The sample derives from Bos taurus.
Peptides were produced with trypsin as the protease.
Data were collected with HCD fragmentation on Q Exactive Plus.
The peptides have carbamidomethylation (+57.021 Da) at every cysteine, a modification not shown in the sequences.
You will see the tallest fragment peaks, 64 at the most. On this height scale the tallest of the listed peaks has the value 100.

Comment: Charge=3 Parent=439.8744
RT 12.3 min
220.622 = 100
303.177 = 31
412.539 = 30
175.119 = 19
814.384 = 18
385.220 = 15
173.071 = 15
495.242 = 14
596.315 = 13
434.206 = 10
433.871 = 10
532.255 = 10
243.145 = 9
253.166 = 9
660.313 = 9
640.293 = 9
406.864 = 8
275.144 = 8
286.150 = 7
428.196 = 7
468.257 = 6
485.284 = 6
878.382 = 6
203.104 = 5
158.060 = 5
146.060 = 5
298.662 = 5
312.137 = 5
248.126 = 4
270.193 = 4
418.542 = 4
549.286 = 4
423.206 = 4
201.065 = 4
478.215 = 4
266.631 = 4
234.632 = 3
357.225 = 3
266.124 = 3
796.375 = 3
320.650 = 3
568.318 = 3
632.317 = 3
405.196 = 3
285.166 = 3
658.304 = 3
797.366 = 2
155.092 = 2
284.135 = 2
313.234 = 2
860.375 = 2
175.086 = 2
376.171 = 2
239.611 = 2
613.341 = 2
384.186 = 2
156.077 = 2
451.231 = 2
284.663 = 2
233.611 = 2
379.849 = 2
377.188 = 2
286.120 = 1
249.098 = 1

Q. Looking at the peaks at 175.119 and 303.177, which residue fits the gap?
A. The gap amounts to 128.058; the matching residue is glutamine (Q) at residue mass 128.059.

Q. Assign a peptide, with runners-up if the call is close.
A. IRDM[+15.9949]QW[+31.9898]HQR
Confidence: 0.90

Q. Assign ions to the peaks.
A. 220.622 y3^2+, 303.177 y2, 175.119 y1, 814.384 b6-CH4SO, 385.220 b3, 596.315 b5-CH4SO, 434.206 precursor-H2O^3+ 13C, 433.871 precursor-H2O^3+, 532.255 b4, 253.166 b2-NH3, 660.313 b5, 640.293 y4-H2O, 286.150 y2-NH3, 468.257 b4-CH4SO, 878.382 b6, 270.193 b2, 418.542 precursor-CH4SO^3+, 423.206 y3-NH3, 266.631 b4^2+, 357.225 a3, 266.124 int. HQ, 632.317 a5, 285.166 y2-H2O, 658.304 y4, 860.375 b6-H2O

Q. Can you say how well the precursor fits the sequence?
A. The error is -2.3 ppm, given a calculated m/z of 439.8754.

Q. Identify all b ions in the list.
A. b2, b3, b4, b5 and b6.